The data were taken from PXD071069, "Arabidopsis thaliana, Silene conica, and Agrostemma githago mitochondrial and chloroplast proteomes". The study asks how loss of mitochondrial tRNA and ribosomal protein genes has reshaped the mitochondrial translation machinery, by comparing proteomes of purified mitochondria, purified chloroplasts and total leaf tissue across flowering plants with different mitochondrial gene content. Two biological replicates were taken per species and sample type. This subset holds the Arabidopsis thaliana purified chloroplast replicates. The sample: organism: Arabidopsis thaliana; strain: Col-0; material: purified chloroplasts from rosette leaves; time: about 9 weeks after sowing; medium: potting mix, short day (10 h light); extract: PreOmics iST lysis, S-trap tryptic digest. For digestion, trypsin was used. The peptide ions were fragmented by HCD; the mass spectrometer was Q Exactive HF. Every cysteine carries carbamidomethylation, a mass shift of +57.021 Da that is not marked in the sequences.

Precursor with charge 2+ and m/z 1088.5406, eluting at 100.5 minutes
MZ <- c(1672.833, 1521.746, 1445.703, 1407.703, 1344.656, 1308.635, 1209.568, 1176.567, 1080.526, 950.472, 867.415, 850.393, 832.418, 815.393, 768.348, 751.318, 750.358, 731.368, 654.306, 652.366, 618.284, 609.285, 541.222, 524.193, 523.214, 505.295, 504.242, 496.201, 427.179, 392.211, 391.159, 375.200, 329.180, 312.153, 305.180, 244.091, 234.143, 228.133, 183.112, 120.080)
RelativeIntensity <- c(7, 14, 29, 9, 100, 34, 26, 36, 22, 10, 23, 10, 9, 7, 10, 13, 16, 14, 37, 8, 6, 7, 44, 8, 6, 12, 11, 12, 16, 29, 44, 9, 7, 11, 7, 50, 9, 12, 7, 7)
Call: DQFINLTPAPESINTTSAEK
Estimated confidence: 90%
Could also be: none close
Modified residues: none; Elemental formula: C94H150N24O35; Calculated monoisotopic mass: 2175.0695 Da; Mass error: -1.3 ppm; Explained intensity: 56%; Backbone bonds with an ion: 9 of 19; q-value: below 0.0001; Protein: Protein CHLORORESPIRATORY REDUCTION 41, chloroplastic (CRR41, Q9C685); Protein positions: 47-66; Neutral mass: 2175.067 Da
Peaks accounted for:
750.36  y7
950.47  y9
1176.57  y11
1344.66  y13
1445.70  y14
1672.83  y16
244.09  b2
391.16  b3
504.24  b4
618.28  b5
731.37  b6
832.42  b7
329.18  y3-H2O
815.39  b7-NH3
1080.53  b10-NH3
1209.57  b11-NH3
228.13  int. IN
375.20  int. FIN
120.08  imm(F)